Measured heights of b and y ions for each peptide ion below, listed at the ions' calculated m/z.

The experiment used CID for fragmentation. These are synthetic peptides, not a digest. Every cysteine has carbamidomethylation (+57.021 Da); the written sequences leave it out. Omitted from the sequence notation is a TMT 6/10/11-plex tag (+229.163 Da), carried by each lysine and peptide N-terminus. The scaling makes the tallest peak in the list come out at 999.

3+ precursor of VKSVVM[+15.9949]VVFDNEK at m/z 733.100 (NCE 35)
[343.752, 13][b2^2+] [376.276, 135][y1] [387.268, 27][b3^2+] [436.802, 108][b4^2+] [441.232, 27][y5^2+] [486.336, 149][b5^2+] [490.766, 13][y6^2+] [505.318, 81][y2] [559.854, 270][b6^2+] [609.388, 446][b7^2+]
[613.818, 13][y8^2+] [619.361, 351][y3] [658.922, 999][b8^2+] [686.497, 40][b2] [789.970, 324][b10^2+] [846.992, 27][b11^2+] [872.597, 40][b4] [881.457, 526][y5] [911.513, 149][b12^2+] [935.031, 27][y12^2+]
[971.665, 40][b5] [980.525, 175][y6] [1079.593, 40][y7] [1217.769, 13][b7] [1226.629, 27][y8] [1316.838, 13][b8] [1325.697, 13][y9]

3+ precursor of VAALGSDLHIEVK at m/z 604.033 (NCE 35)
[329.239, 20][b1] [359.239, 10][y4^2+] [376.276, 390][y1] [400.276, 20][b2] [427.768, 300][y5^2+] [471.313, 40][b3] [475.344, 420][y2] [484.311, 420][y6^2+] [547.314, 999][b9^2+] [584.397, 60][b4]
[585.340, 50][y8^2+] [641.418, 30][b5] [668.377, 470][b11^2+] [705.911, 10][y11^2+] [717.471, 759][y4] [728.450, 20][b6] [741.430, 60][y12^2+] [843.477, 649][b7] [854.530, 50][y5] [956.561, 470][b8]

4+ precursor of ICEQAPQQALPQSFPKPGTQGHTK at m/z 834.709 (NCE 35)
[343.254, 11][b1] [376.276, 11][y1] [477.323, 11][y2] [503.285, 22][b2] [624.356, 11][y13^3+] [632.328, 22][b3] [656.707, 696][y14^3+] [694.402, 90][y15^3+] [706.425, 22][y9^2+] [718.081, 22][y16^3+]
[754.951, 168][y10^2+] [760.386, 146][b4] [799.462, 90][y5] [803.453, 101][y18^3+] [828.485, 22][y11^2+] [872.001, 56][y12^2+] [928.476, 11][b6] [936.031, 22][y13^2+] [984.557, 999][y14^2+] [987.520, 22][b23^3+]
[1041.099, 123][y15^2+] [1054.584, 45][y8] [1056.535, 45][b7] [1076.618, 34][y16^2+] [1140.647, 34][y17^2+] [1141.622, 11][b16^2+] [1255.630, 45][b9] [1368.714, 213][b10]

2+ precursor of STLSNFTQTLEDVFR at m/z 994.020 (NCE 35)
[317.202, 67][b1] [322.187, 54][y2] [418.250, 297][b2] [421.256, 756][y3] [531.334, 378][b3] [536.283, 297][y4] [618.366, 203][b4] [628.320, 13][y10^2+] [665.325, 108][y5] [685.341, 13][y11^2+]
[732.409, 378][b5] [778.409, 243][y6] [785.399, 54][y13^2+] [835.923, 81][y14^2+] [879.457, 729][y7] [1007.516, 175][y8] [1108.563, 742][y9] [1209.631, 243][b9] [1255.632, 405][y10] [1322.715, 230][b10]
[1369.675, 378][y11] [1451.758, 472][b11] [1456.707, 742][y12] [1566.785, 999][b12] [1569.791, 351][y13] [1665.853, 175][b13] [1670.838, 338][y14] [1812.922, 270][b14]

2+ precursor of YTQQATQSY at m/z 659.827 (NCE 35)
[269.113, 90][y2] [393.234, 10][b1] [397.172, 60][y3] [494.281, 20][b2] [498.219, 80][y4] [569.257, 999][y5] [622.340, 50][b3] [697.315, 40][y6] [750.398, 60][b4] [821.435, 180][b5]
[825.374, 10][y7] [922.483, 150][b6] [926.421, 10][y8] [1050.542, 220][b7]

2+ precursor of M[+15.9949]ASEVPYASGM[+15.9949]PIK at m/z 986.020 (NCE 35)
[376.276, 190][y1] [377.206, 70][b1] [448.243, 40][b2] [489.360, 20][y2] [535.275, 30][b3] [586.413, 410][y3] [664.317, 350][b4] [733.448, 20][y4] [762.402, 30][y12^2+] [763.386, 779][b5]
[790.469, 70][y5] [860.439, 20][b6] [877.501, 140][y6] [948.539, 80][y7] [1023.502, 60][b7] [1094.539, 100][b8] [1111.602, 30][y8] [1181.571, 50][b9] [1208.655, 999][y9] [1238.592, 30][b10]
[1307.723, 150][y10] [1385.628, 100][b11] [1436.766, 30][y11] [1523.798, 40][y12] [1594.835, 40][y13] [1595.765, 90][b13]

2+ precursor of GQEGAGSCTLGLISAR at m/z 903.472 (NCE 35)
[287.192, 200][b1] [333.188, 140][y3] [415.250, 519][b2] [415.758, 170][y8^2+] [446.272, 160][y4] [544.293, 999][b3] [559.356, 100][y5] [601.314, 509][b4] [603.319, 70][y12^2+] [616.378, 410][y6]
[672.351, 619][b5] [696.351, 20][y14^2+] [729.373, 589][b6] [760.380, 30][y15^2+] [816.405, 320][b7] [830.509, 190][y8] [976.436, 150][b8] [990.540, 160][y9] [1077.483, 330][b9] [1134.594, 320][y11]
[1190.567, 210][b10] [1205.631, 130][y12] [1247.589, 270][b11] [1262.652, 599][y13] [1360.673, 180][b12] [1391.695, 140][y14] [1473.757, 100][b13] [1519.753, 20][y15] [1560.789, 50][b14] [1631.826, 120][b15]

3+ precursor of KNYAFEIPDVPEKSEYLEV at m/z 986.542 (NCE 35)
[351.239, 10][b2^2+] [432.771, 30][b3^2+] [468.289, 80][b4^2+] [541.824, 130][b5^2+] [587.428, 20][b1] [606.345, 999][b6^2+] [661.856, 90][y9^2+] [662.887, 999][b7^2+] [701.471, 10][b2] [711.390, 50][y10^2+]
[768.903, 519][y11^2+] [817.430, 200][y12^2+] [818.461, 370][b10^2+] [864.534, 20][b3] [866.987, 120][b11^2+] [873.972, 40][y13^2+] [931.509, 120][b12^2+] [935.571, 30][b4] [938.493, 30][y14^2+] [1082.640, 30][b5]
[1096.609, 30][y7] [1110.138, 40][b13^2+] [1211.682, 100][b6] [1218.175, 30][b15^2+] [1225.651, 10][y8] [1299.707, 30][b16^2+] [1322.704, 300][y9] [1324.767, 340][b7] [1356.249, 20][b17^2+] [1421.819, 70][b8]
[1536.846, 30][b9] [1633.852, 230][y12] [1635.915, 160][b10]